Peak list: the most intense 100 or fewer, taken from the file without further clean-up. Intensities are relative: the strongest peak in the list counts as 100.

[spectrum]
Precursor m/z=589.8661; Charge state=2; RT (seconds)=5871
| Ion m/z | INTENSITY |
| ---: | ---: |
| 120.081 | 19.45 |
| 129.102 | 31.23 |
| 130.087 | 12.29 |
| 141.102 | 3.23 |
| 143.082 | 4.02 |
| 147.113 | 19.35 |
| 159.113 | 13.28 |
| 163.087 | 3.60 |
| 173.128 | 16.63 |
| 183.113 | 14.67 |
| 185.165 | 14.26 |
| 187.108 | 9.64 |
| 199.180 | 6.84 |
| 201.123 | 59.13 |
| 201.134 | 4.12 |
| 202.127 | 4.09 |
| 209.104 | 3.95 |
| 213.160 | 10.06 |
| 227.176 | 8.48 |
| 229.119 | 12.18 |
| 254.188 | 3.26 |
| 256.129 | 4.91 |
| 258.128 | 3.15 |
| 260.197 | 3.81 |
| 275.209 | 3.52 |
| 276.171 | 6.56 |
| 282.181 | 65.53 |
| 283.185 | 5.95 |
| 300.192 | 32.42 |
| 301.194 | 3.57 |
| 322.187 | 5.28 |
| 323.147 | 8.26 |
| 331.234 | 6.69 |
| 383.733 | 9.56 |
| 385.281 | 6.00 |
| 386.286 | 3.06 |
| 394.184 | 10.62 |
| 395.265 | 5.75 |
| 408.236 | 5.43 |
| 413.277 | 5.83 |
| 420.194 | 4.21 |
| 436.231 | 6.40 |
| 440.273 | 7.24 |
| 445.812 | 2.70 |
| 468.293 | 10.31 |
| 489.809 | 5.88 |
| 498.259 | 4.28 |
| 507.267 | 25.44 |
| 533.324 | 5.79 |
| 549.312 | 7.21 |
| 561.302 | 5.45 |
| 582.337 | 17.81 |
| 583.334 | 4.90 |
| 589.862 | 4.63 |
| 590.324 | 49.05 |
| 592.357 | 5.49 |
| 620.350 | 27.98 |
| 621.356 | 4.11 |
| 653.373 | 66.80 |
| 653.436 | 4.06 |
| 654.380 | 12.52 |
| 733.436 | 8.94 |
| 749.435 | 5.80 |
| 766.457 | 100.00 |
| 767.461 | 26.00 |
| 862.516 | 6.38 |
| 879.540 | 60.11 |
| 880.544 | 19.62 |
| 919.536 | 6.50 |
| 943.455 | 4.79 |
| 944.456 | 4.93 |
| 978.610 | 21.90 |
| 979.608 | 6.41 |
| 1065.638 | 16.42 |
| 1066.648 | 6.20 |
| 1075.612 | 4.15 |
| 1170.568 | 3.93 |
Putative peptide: LSVILANHAIK - confident, 99%
Modifications: none
Elemental formula: C54H95N15O14
Precursor mass error: -0.5 ppm
Matched intensity: 76%
Marked peaks: 766.457 [y7] | 653.373 [y6] | 282.181 [b3-H2O] | 879.540 [y8] | 201.123 [b2] | 300.192 [b3] | 129.102 [y1-H2O] | 767.461 [y7 isotope] | 978.610 [y9] | 880.544 [y8 isotope] | 147.113 [y1] | 582.337 [y5] | 173.128 [a2] | 1065.638 [y10] | 183.113 [b2-H2O] | 185.165 [internal VI-CO] | 159.113 [internal SV-CO] | 654.380 [y6 isotope] | 130.087 [y1-NH3] | 394.184 [internal ANHA] | 468.293 [y4] | 213.160 [internal VI] | 187.108 [internal SV] | 383.733 [y7++] | 227.176 [internal IL] | 323.147 [internal ANH] | 440.273 [y8++] | 199.180 [internal IL-CO] | 331.234 [y3] | 919.536 [b9] | 979.608 [y9 isotope] | 436.231 [internal LANH] | 862.516 [y8-NH3] | 1066.648 [y10 isotope] | 385.281 [a4] | 283.185 [b3-H2O isotope] | 489.809 [y9++] | 413.277 [b4] | 749.435 [y7-NH3] | 533.324 [y10++] | 395.265 [b4-H2O] | 322.187 [internal HAI] | 202.127 [b2 isotope] | 209.104 [internal HA] | 260.197 [y2] | 301.194 [b3 isotope] | 386.286 [a4 isotope]

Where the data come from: Digestion enzyme: trypsin. The fragmentation method was HCD, and the measurements were made on Orbitrap Exploris 480.